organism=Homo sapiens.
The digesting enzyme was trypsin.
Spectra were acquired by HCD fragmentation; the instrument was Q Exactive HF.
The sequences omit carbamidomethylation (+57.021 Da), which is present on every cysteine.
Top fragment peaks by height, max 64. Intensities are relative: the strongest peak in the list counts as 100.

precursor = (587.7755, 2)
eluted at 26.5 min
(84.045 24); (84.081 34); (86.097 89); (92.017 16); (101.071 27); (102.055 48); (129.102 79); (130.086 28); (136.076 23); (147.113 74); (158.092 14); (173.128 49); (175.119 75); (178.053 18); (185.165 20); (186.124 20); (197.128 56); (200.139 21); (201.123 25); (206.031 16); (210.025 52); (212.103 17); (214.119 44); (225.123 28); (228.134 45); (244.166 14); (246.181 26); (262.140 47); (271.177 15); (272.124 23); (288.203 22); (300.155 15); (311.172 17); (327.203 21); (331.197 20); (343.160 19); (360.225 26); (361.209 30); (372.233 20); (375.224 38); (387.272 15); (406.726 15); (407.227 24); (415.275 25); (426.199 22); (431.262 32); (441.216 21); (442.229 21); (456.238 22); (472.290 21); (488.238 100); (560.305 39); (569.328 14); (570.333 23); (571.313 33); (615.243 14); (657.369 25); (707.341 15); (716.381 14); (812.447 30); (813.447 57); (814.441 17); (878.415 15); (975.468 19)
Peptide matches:
* [Gln->pyro-Glu]-QLENM[Oxidation]EANVK - 0.99
Modified residues: cyclisation to pyroglutamate on the N-terminus and oxidation on M5; Mass error: +2.4 ppm; Share of listed intensity explained: 33%; Source protein: Cyclin-T1 (CCNT1, O60563); Position in protein: 406-415; Organism: Homo sapiens; Order not fixed by the main ion series: Q1-L2, E3-N4
Fragment ions: {"a1": 84.045, "immonium K-17": 84.081, "immonium L/I": 86.097, "immonium Q": 101.071, "immonium E": 102.055, "y1-18": 129.102, "y1-17": 130.086, "y1": 147.113, "a2": 197.128, "b2": 225.123, "y2": 246.181, "y3": 360.225, "y4": 431.262, "y5": 560.305, "b5": 615.243, "y6": 707.341}